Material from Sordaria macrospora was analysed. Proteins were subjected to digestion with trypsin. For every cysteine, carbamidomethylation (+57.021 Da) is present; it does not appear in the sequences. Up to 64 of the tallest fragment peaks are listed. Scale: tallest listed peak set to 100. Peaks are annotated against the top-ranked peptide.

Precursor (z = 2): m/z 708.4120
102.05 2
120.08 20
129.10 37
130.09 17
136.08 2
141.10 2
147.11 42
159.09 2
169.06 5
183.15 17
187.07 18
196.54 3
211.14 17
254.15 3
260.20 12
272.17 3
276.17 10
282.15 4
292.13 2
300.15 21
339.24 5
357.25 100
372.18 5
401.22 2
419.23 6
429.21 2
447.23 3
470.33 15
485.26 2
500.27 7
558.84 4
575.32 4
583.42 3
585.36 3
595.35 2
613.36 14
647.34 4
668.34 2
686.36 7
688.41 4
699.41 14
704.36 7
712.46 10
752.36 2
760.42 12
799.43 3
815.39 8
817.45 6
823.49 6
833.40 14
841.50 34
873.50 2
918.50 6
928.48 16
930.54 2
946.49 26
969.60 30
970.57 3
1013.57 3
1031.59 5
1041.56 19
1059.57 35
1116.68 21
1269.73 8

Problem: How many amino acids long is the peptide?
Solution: 12 residues in total.

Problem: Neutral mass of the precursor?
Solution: 1414.809 Da, calculated as (m/z − 1.00728) × 2.

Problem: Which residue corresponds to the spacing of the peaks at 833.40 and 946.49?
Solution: The separation is 113.09, consistent with leucine or isoleucine (L/I) at residue mass 113.08.

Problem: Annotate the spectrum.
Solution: y1 (147.11), y2 (260.20), y3 (357.25), y4 (470.33), y5 (583.42), y6 (712.46), y7 (841.50), y8 (969.60), y9 (1116.68), y9++ (558.84), b2 (187.07), b3 (300.15), b4 (447.23), b5 (575.32), b6 (704.36), b7 (833.40), b8 (946.49), b9 (1059.57), y1-H2O (129.10), y1-NH3 (130.09), y3-H2O (339.24), y7-H2O (823.49), b2-H2O (169.06), b3-H2O (282.15), b4-H2O (429.21), b6-H2O (686.36), b7-H2O (815.39), b8-H2O (928.48), b9-H2O (1041.56), a1 (102.05), a4 (419.23), a8 (918.50), p-H2O++ (699.41), internal-LP-CO (183.15), internal-LP (211.14), internal-FK (276.17), internal-EEI (372.18), internal-EEIL (485.26), internal-KEEI (500.27), Imm-F (120.08)

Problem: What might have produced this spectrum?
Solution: EGLFKEEILPLK
Est. probability: 0.99